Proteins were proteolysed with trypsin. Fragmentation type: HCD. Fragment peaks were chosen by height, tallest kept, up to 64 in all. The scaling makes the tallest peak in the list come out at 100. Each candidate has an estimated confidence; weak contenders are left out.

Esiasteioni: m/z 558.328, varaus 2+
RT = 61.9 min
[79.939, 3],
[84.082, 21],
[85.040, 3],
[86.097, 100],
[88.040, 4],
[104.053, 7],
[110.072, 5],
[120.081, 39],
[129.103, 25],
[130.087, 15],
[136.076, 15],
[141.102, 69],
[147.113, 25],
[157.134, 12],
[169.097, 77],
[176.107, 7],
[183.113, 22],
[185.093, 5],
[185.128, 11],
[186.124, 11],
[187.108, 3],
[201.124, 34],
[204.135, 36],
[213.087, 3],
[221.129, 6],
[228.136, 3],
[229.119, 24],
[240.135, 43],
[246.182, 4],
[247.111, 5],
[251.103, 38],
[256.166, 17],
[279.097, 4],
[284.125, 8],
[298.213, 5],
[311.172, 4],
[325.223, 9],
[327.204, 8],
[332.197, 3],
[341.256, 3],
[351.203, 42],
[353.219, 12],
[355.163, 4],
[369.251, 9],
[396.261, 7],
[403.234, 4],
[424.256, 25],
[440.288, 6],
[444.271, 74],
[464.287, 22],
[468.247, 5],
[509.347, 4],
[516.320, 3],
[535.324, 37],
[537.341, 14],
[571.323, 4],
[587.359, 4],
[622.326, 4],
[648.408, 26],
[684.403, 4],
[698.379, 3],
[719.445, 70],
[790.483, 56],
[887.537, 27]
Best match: LDPAALALFGK [99%]
Bond coverage: 9 of 10 | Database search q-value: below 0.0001 | Order not shown by the fragments: L1-D2
Peaks accounted for:
imm(L/I)	86.097
int. PA	169.097
y9(2+)	444.271
y7	719.445
int. PA-28	141.102
y8	790.483
int. PAA	240.135
y3	351.203
imm(F)	120.081
y5	535.324
y2	204.135
a2	201.124
y9	887.537
y6	648.408
int. PAALA	424.256
y1-18	129.103
y1	147.113
b2	229.119
y4	464.287
imm(K-17)	84.082
int. AAL	256.166
y1-17	130.087
int. PAALAL	537.341
int. PAAL	353.219
int. AL-28	157.134
int. AL	185.128
y2-18	186.124
int. ALAL	369.251
int. AALA	327.204
int. DPA	284.125
int. DP-28	185.093
int. LAL	298.213
b5	468.247
int. DPAA	355.163
imm(D)	88.040
int. DP	213.087
int. ALF	332.197
y2-17	187.108